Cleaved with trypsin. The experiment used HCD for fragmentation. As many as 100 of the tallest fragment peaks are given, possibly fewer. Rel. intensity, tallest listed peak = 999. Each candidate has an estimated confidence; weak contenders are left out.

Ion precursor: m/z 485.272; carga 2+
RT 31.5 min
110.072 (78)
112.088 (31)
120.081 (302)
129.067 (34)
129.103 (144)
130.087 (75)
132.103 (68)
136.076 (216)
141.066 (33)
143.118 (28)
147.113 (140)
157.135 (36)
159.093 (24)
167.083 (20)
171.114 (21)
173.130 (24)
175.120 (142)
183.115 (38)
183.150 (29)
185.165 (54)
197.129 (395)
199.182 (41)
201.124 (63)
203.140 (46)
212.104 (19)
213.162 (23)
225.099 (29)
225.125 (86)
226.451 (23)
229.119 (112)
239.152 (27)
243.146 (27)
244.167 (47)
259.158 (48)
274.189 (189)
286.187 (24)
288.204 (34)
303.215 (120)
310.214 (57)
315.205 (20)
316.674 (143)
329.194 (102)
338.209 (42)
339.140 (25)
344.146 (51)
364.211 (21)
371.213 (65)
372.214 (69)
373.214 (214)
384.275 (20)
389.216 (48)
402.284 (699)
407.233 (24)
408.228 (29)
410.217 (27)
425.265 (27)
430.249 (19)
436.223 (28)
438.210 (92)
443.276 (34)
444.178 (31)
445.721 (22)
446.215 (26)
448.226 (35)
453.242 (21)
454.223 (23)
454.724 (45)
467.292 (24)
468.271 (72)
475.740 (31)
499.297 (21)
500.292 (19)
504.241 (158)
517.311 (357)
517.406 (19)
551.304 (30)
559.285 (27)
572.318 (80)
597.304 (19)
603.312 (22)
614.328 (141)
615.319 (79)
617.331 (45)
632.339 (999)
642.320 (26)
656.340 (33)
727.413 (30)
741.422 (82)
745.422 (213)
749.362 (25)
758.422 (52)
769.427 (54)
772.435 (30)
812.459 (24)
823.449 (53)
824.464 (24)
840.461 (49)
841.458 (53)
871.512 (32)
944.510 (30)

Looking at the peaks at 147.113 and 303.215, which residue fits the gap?
The observed gap, 156.102, agrees with the residue mass of arginine (R), 156.101.

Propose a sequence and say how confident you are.
#1 (-17.03)-QLIDDVRK | 99%

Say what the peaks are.
147.113: y1, 303.215: y2, 402.284: y3, 517.311: y4, 259.158: y4++, 632.339: y5, 316.674: y5++, 745.422: y6, 373.214: y6++, 225.125: b2, 338.209: b3, 129.103: y1-H2O, 130.087: y1-NH3, 286.187: y2-NH3, 384.275: y3-H2O, 499.297: y4-H2O, 614.328: y5-H2O, 727.413: y6-H2O, 364.211: y6-H2O++, 197.129: a2, 310.214: a3, 201.124: int. ID-CO, 229.119: int. ID, 344.146: int. IDD, 112.088: imm. R-NH3
Probable co-eluting peptide: HSNVLESLSPNVR [z=3] - 175.120: y1, 225.099: b2, 274.189: y2, 339.140: b3, 438.210: b4, 572.318: y5, 772.435: y7